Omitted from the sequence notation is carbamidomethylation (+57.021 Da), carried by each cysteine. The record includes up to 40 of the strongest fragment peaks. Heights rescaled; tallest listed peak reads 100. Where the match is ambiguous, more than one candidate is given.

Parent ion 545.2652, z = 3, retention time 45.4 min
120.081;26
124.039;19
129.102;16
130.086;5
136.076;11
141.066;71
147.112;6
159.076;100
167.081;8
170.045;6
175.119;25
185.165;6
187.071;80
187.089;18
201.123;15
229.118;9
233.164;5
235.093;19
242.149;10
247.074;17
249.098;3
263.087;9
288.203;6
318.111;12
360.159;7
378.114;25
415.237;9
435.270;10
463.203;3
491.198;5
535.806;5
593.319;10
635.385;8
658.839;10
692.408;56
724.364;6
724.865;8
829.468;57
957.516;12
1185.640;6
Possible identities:
  GEMMDLQHGSLFLR - confident
Monoisotopic mass: 1632.7752 Da
Mass error: -0.9 ppm
Intensity explained: 76%
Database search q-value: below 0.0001
Species: Homo sapiens
Precursor neutral mass: 1632.774 Da
Peak annotations:
175.119,y1
288.203,y2
435.270,y3
635.385,y5
692.408,y6
829.468,y7
415.237,y7(2+)
957.516,y8
535.806,y9(2+)
1185.640,y10
593.319,y10(2+)
658.839,y11(2+)
724.364,y12(2+)
187.071,b2
318.111,b3
491.198,b9-18(2+)
159.076,a2
201.123,int SL
229.118,int DL
235.093,int MM-28
242.149,int LQ
247.074,int MD
263.087,int MM
360.159,int MDL
378.114,int MMD
120.081,F immonium
724.865,y12(2+) 13C

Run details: The material is from Homo sapiens. Experimental condition: strain: M9-ENL1; material: cell lysate; extract: neutravidin pull-down with biotinylated micheliolide probe. Proteins were subjected to digestion with trypsin. How were the spectra acquired? On Q Exactive Plus, using HCD.